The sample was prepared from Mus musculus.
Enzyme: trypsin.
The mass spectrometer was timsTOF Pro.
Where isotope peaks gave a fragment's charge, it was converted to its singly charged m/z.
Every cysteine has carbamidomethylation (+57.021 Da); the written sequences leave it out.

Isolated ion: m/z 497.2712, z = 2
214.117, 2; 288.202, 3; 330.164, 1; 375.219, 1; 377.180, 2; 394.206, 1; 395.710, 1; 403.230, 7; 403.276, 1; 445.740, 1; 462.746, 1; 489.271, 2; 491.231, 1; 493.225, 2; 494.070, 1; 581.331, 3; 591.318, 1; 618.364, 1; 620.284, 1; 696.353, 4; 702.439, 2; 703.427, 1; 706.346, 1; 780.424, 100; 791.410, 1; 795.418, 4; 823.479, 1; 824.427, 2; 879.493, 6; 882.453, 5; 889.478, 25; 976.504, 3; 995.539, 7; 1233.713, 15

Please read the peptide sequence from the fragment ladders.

Given a precursor m/z of 497.2712 and a charge of 2+, the neutral mass equals 992.528 Da.

Take water plus a proton (19.018) as the start and read the y series from the C-terminus:
y2 288.202: +269.184 = a gap that fits L/I + R (order open)
y3 403.230: +115.028 = D
y? 780.424: +377.194 = unidentified residues
y? 879.493: +99.069 = V
Intact peptide (MH+) less the final y ion: 114.04 = N

b-ion ladder, read starting at the N-terminus, from a single proton (1.007):
b2 214.117: +213.110 = a gap that fits G + R, or N + V (order open)
b3 377.180: +163.063 = Y
b? 591.318: +214.138 = a gap that fits L/I + T (order open)
b? 706.346: +115.028 = D
How far from the last b ion to MH+ minus water? 269.18 = a gap that fits L/I + R (order open)

Partial sequence: NVY<gap 214.138>D<gap 269.184>.

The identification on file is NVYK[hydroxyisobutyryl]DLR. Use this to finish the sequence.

214.138 = K[hydroxyisobutyryl] (calculated 214.132)
269.184 = LR (calculated 269.185)
Calculated mass 992.529 Da; observed 992.528 Da.

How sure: 0.90
Peak identities:
ion	m/z
y_2 +LR	288.202
y_3 +D	403.230
y_5 +YK[hydroxyisobutyryl]	780.424
y_6 +V	879.493
b_2 +NV	214.117
b_3 +Y	377.180
b_4 +K[hydroxyisobutyryl]	591.318
b_5 +D	706.346
K[hydroxyisobutyryl]D internal	330.164